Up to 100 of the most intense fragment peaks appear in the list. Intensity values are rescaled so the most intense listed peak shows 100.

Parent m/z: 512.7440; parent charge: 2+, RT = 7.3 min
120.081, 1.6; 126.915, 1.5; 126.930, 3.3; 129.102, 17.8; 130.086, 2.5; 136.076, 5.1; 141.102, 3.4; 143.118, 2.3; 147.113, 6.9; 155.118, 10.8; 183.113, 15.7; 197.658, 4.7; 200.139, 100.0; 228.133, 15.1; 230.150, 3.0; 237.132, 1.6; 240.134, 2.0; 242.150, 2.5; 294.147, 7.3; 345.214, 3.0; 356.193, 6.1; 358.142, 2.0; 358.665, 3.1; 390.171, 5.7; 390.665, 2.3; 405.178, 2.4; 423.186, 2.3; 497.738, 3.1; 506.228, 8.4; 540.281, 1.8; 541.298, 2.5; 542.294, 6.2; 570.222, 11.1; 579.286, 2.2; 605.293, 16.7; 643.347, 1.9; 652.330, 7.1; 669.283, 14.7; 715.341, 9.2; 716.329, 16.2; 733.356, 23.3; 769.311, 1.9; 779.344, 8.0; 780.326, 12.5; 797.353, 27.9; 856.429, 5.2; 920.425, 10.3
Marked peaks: 129.102 is y(1)-H2O | 130.086 is y(1)-NH3 | 147.113 is y(1) | 200.139 is a(2) | 228.133 is b(2) | 230.150 is y(2)-CH4SO | 242.150 is IQ internal | 294.147 is y(2) | 356.193 is b(3) | 390.171 is y(6)-H2O^2+ | 390.665 is y(6)-NH3^2+ | 405.178 is y(3)-H2O | 423.186 is y(3) | 506.228 is y(4)-CH4SO | 570.222 is y(4) | 605.293 is y(5)-CH4SO | 669.283 is y(5) | 733.356 is y(6)-CH4SO | 779.344 is y(6)-H2O | 780.326 is y(6)-NH3 | 797.353 is y(6)
Match: NIQVM(+15.99)EM(+15.99)K
Reliability: 0.99
Modified residues: oxidation on M5 and oxidation on M7 | Elemental formula: C41H73N11O15S2 | Theoretical neutral mass: 1023.4729 Da | Share of listed intensity explained: 70% | Bond coverage: 6 of 7 | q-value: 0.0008 | Stretches of unproven order: N1-I2

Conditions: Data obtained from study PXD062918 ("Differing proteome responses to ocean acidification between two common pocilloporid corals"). The sample was prepared from Stylophora pistillata. The sample: material: whole body tissue; treatment: seawater pCO2 ~940 ppm; time: 62 days; medium: seawater at 28 C; method: Q Exactive HF, label-free. The protease here was trypsin. Ion dissociation was performed by HCD.